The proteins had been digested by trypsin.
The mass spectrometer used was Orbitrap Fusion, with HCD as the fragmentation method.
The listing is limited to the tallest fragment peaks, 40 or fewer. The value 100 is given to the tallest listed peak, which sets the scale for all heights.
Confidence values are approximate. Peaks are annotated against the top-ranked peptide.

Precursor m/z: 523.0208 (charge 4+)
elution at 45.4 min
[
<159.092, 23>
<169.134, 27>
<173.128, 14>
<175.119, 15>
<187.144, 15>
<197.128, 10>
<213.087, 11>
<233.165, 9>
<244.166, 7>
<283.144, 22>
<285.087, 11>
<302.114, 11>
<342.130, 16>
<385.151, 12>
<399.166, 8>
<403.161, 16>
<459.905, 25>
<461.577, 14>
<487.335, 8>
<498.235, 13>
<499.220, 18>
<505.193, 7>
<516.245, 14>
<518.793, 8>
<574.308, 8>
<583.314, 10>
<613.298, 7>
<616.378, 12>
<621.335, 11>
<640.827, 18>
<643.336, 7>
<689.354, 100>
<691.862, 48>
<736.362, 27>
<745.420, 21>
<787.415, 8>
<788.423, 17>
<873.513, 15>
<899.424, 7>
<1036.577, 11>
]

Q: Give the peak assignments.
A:
| m/z | ion |
|---|---|
| 159.092 | imm. W |
| 169.134 | PV-28 internal |
| 175.119 | y1 |
| 197.128 | PV internal |
| 213.087 | PD internal |
| 302.114 | b2 |
| 342.130 | PDE internal |
| 385.151 | b3-18 |
| 403.161 | b3 |
| 459.905 | y11^3 |
| 487.335 | y4 |
| 498.235 | b4-18 |
| 505.193 | PDEY internal |
| 516.245 | b4 |
| 518.793 | y8^2 |
| 574.308 | y9-18^2 |
| 583.314 | y9^2 |
| 613.298 | b5 |
| 616.378 | y5 |
| 640.827 | y10^2 |
| 689.354 | y11^2 |
| 745.420 | y6 |
| 787.415 | y13^2 |
| 873.513 | y7 |
| 1036.577 | y8 |

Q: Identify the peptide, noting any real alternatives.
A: WDTIPVPDEYKEEALKR [0.99]